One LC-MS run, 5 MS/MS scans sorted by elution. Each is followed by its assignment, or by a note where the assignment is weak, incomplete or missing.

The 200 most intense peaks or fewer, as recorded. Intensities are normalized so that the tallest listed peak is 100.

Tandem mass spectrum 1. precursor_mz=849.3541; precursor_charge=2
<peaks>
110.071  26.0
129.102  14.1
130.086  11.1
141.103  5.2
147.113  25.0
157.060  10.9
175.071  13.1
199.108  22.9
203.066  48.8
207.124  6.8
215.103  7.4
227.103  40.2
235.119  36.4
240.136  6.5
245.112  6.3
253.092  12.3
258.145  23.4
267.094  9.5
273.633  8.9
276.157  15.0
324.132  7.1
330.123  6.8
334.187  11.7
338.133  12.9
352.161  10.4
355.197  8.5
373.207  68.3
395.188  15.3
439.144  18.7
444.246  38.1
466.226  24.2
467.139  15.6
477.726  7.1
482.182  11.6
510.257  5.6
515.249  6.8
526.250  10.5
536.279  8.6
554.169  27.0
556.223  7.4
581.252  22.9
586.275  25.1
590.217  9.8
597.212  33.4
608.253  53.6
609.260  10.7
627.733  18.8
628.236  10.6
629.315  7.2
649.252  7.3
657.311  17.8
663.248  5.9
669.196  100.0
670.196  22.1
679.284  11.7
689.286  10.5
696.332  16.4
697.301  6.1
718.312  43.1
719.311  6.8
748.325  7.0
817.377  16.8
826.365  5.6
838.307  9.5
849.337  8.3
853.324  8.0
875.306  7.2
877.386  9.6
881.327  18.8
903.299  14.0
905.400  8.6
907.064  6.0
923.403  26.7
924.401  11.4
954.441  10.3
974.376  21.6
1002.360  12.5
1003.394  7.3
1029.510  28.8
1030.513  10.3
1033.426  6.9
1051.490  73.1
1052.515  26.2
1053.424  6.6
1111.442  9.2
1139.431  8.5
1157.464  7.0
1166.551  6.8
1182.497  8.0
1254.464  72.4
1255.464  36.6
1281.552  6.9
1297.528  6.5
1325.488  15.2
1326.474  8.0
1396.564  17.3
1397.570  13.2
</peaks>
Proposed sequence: unidentified

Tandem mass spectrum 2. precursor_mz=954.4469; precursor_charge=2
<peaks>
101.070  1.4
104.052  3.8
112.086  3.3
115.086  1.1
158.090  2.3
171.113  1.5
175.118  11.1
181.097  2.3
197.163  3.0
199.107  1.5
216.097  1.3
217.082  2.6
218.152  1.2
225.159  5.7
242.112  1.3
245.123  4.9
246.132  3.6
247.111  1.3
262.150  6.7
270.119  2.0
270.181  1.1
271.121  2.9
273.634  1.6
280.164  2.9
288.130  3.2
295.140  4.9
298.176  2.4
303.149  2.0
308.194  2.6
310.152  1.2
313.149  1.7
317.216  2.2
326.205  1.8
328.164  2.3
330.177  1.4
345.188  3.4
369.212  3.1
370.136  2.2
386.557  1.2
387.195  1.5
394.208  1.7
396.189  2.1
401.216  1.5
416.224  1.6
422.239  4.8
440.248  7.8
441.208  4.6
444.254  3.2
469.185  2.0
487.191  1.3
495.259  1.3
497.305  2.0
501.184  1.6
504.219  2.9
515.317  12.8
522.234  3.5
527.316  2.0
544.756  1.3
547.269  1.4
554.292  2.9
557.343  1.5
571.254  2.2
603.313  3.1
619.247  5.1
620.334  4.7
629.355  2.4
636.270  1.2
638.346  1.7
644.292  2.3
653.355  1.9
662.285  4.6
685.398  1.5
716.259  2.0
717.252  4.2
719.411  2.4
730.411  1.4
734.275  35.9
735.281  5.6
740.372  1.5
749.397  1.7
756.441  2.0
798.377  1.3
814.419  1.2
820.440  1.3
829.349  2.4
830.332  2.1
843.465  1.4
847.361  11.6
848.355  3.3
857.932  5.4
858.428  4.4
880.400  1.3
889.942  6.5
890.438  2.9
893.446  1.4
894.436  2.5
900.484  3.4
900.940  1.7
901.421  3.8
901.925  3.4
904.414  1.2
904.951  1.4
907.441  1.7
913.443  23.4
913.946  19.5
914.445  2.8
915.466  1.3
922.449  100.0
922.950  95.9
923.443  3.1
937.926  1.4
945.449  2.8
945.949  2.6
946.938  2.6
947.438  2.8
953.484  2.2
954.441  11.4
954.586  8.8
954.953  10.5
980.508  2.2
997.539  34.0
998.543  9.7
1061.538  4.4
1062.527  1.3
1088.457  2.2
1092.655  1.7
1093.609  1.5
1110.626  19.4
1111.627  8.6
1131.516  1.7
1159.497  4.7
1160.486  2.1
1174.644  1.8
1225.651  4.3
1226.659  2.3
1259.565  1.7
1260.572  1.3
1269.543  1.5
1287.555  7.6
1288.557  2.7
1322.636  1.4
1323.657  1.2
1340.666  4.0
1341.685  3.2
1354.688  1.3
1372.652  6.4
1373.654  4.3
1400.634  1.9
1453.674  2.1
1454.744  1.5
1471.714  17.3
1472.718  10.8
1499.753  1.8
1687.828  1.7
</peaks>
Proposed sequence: ESMRDDLPGSAQIVM[+15.9949]SR [99%]
Annotated peaks:
  101.070 imm Q
  104.052 imm M
  112.086 imm R-NH3
  158.090 y1-NH3
  175.118 y1
  216.097 internal-GSA
  217.082 b2
  242.112 internal-PGS
  245.123 y2-NH3
  262.150 y2
  313.149 internal-PGSA
  345.188 y3-CH4SO
  441.208 internal-PGSAQ
  444.254 y4-CH4SO
  487.191 b4-NH3
  504.219 b4
  554.292 internal-PGSAQI
  557.343 y5-CH4SO
  571.254 b11-H2O^2
  619.247 b5
  644.292 b12^2
  685.398 y6-CH4SO
  716.259 b6-H2O
  717.252 b6-NH3
  734.275 b6
  735.281 b6 13C
  749.397 y6
  820.440 y7
  829.349 b7-H2O
  830.332 b7-NH3
  843.465 y8-CH4SO
  847.361 b7
  857.932 y16-CH4SO^2
  858.428 y16-CH4SO^2 13C
  889.942 y16^2
  890.438 y16^2 13C
  900.484 y9-CH4SO
  922.449 p-CH4SO^2
  922.950 p-CH4SO^2 13C
  945.449 p-H2O^2
  945.949 p-H2O^2 13C
  997.539 y10-CH4SO
  998.543 y10-CH4SO 13C
  1061.538 y10
  1088.457 b10
  1110.626 y11-CH4SO
  1111.627 y11-CH4SO 13C
  1159.497 b11
  1225.651 y12-CH4SO
  1226.659 y12-CH4SO 13C
  1259.565 a12
  1260.572 a12 13C
  1269.543 b12-H2O
  1287.555 b12
  1288.557 b12 13C
  1372.652 a13
  1373.654 a13 13C
  1400.634 b13

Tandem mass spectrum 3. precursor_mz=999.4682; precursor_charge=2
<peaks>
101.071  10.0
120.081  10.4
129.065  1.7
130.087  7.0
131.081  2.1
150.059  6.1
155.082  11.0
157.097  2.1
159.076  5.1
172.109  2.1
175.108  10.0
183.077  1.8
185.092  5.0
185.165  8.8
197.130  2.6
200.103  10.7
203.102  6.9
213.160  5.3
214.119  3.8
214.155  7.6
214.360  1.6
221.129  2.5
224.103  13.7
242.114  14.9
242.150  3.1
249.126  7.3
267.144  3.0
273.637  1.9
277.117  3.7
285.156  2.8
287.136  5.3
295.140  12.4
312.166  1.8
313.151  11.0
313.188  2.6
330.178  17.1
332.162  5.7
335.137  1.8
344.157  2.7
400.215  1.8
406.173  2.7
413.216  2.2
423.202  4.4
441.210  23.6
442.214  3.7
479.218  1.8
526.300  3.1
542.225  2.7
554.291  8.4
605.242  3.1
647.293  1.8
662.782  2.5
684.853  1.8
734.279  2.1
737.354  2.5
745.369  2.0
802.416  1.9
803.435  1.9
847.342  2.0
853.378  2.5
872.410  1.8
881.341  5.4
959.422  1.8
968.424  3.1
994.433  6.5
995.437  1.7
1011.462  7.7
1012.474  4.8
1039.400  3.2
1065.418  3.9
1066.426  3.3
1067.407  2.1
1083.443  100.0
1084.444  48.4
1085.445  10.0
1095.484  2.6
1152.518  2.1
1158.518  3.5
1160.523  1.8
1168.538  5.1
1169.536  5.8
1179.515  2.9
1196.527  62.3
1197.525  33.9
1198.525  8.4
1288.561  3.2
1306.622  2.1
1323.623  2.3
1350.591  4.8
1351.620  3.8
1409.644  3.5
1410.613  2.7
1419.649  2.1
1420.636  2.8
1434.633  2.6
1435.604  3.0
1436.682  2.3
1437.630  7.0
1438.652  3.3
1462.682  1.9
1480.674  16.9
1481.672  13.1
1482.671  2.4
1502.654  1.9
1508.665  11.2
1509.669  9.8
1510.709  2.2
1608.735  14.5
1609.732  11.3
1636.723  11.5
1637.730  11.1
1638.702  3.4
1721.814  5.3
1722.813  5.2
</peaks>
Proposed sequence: TTFESMRDDLPGSAQIVM [99%]
Annotated peaks:
  101.071 imm Q
  120.081 imm F
  131.081 internal-SA-CO
  150.059 y1
  155.082 internal-PG
  159.076 internal-SA
  172.109 internal-AQ-CO
  175.108 a2
  185.092 b2-H2O
  185.165 internal-IV-CO
  200.103 internal-AQ
  203.102 b2
  213.160 internal-IV
  214.155 internal-QI-CO
  224.103 internal-PGS-H2O
  242.114 internal-PGS
  242.150 internal-QI
  249.126 y2
  277.117 internal-FE
  287.136 internal-SAQ
  313.151 internal-PGSA
  313.188 internal-AQI
  332.162 b3-H2O
  344.157 internal-GSAQ
  441.210 internal-PGSAQ
  442.214 internal-PGSAQ 13C
  479.218 b4
  542.225 b9^2
  554.291 internal-PGSAQI
  647.293 b11^2
  802.416 y8
  853.378 b7
  968.424 b8
  1065.418 b9-H2O
  1066.426 b9-H2O 13C
  1083.443 b9
  1084.444 b9 13C
  1085.445 b9 13C2
  1168.538 a10
  1169.536 a10 13C
  1179.515 b10-NH3
  1196.527 b10
  1197.525 b10 13C
  1198.525 b10 13C2
  1350.591 b12
  1409.644 a13
  1437.630 b13
  1480.674 a14
  1481.672 a14 13C
  1482.671 a14 13C2
  1508.665 b14
  1509.669 b14 13C
  1608.735 a15
  1609.732 a15 13C
  1636.723 b15
  1637.730 b15 13C

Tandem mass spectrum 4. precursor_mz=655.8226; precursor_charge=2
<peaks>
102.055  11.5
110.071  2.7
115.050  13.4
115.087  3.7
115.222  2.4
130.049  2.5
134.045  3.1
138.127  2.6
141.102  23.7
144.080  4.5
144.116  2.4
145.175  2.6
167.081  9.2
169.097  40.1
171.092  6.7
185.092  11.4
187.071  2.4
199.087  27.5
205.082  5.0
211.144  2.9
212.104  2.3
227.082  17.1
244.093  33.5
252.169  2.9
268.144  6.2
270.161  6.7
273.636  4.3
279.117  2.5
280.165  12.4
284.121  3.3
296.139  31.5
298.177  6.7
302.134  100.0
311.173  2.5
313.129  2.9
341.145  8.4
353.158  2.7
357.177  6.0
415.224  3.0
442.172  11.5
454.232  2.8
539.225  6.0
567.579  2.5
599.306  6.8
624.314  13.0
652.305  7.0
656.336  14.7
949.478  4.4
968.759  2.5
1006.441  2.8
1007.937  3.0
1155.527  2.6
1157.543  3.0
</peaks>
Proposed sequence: EGELPWPSIPAD [90%]
Annotated peaks:
  102.055 a1
  134.045 y1
  187.071 b2
  205.082 y2
  280.165 internal-PSI-H2O
  284.121 y3-H2O
  298.177 internal-PSI
  302.134 y3
  415.224 y4
  599.306 y6

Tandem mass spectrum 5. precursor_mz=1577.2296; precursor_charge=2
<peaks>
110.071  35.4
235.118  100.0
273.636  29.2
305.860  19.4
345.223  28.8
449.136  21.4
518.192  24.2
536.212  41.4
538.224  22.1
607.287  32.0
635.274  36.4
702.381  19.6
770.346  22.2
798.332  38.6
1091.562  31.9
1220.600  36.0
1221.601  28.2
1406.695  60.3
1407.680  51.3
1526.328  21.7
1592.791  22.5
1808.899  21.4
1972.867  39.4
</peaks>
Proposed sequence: PHGEDVYATVLYSEADADELFEEVEGLR [90%]
Annotated peaks:
  110.071 imm H
  235.118 b2
  345.223 y3
  518.192 b5-H2O
  536.212 b5
  635.274 b6
  702.381 y6
  770.346 a7
  798.332 b7
  1091.562 y9
  1220.600 y10
  1221.601 y10 13C
  1406.695 y12

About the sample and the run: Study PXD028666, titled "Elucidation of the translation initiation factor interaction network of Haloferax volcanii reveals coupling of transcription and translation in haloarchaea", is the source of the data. Sampled organism(s): Haloferax volcanii. Sample conditions: material: cytoplasmic extract, nickel affinity eluate; extract: His6-tag co-affinity isolation, tryptic digest. The protease used was trypsin. Data were collected with HCD fragmentation on LTQ Orbitrap Velos.